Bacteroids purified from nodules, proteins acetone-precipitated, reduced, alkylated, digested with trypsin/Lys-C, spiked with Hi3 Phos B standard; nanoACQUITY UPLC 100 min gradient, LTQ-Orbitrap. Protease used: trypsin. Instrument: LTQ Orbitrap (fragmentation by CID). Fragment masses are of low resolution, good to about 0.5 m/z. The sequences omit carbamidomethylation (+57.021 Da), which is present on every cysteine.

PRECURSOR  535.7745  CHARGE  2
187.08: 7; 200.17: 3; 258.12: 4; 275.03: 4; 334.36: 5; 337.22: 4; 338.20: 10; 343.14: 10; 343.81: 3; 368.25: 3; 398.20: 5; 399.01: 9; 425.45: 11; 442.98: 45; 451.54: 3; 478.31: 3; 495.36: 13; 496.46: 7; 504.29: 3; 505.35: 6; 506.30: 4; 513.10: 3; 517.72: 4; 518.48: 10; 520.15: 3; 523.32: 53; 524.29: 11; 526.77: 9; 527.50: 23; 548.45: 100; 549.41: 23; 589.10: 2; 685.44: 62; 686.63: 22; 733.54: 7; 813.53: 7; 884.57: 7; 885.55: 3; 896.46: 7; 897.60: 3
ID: GEAQHPLYR
Reliability: 0.99
Formula: C47H71N15O14; Share of listed intensity explained: 79%; Bond coverage: 6 of 8; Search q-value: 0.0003; Observed mass: 1069.534 Da; Order taken from the database: G1-E2, P6-L7
Fragment ions:
187.08: 7 b2; 200.17: 3 ?; 258.12: 4 b3; 275.03: 4 ?; 334.36: 5 ?; 337.22: 4 ?; 338.20: 10 y2; 343.14: 10 y5^2; 343.81: 3 ?; 368.25: 3 b4-H2O; 398.20: 5 ?; 399.01: 9 ?; 425.45: 11 ?; 442.98: 45 y7^2; 451.54: 3 ?; 478.31: 3 ?; 495.36: 13 a5; 496.46: 7 ?; 504.29: 3 ?; 505.35: 6 b5-H2O; 506.30: 4 ?; 513.10: 3 ?; 517.72: 4 ?; 518.48: 10 ?; 520.15: 3 ?; 523.32: 53 b5; 524.29: 11 b5 iso1; 526.77: 9 parent-H2O^2; 527.50: 23 ?; 548.45: 100 y4; 549.41: 23 y4 iso1; 589.10: 2 ?; 685.44: 62 y5; 686.63: 22 y5 iso1; 733.54: 7 b7; 813.53: 7 y6; 884.57: 7 y7; 885.55: 3 y7 iso1; 896.46: 7 b8; 897.60: 3 b8 iso1